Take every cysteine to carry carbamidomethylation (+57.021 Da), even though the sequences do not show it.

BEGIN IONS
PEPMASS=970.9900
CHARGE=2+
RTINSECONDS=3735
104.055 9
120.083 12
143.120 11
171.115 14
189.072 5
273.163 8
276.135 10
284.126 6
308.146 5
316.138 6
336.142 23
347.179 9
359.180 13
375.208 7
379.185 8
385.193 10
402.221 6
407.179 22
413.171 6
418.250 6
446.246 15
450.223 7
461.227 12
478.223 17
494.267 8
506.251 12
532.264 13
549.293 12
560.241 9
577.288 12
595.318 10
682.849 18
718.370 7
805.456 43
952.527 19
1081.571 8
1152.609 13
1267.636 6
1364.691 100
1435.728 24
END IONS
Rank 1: AVMGFAPDAEFPLTFAEK (0.99)
Modifications: none
Monoisotopic mass: 1939.9390 Da
Matched intensity: 77%
Neutral mass: 1939.965 Da
Interpreted peaks:
104.055  M immonium
120.083  F immonium
143.120  a2+
171.115  b2+
189.072  internal MG
276.135  internal GFA
284.126  internal APD
336.142  internal MGF
359.180  b4+
407.179  internal MGFA
413.171  internal PDAE
494.267  y4+
506.251  b5+
549.293  a6+
560.241  internal PDAEF
577.288  b6+
595.318  y5+
682.849  y12++
718.370  y13++
805.456  y7+
952.527  y8+
1081.571  y9+
1152.609  y10+
1267.636  y11+
1364.691  y12+
1435.728  y13+

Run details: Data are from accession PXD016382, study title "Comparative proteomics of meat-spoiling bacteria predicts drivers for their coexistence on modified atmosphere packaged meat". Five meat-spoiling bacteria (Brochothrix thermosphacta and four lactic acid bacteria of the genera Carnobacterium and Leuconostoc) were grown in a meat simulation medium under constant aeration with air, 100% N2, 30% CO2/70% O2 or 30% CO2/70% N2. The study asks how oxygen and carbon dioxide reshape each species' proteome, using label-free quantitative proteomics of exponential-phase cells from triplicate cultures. Sample details: material: bacterial cells; medium: meat simulation medium; time: exponential growth phase. Cleaved with trypsin. Instrument and fragmentation method: Q Exactive HF-X, HCD.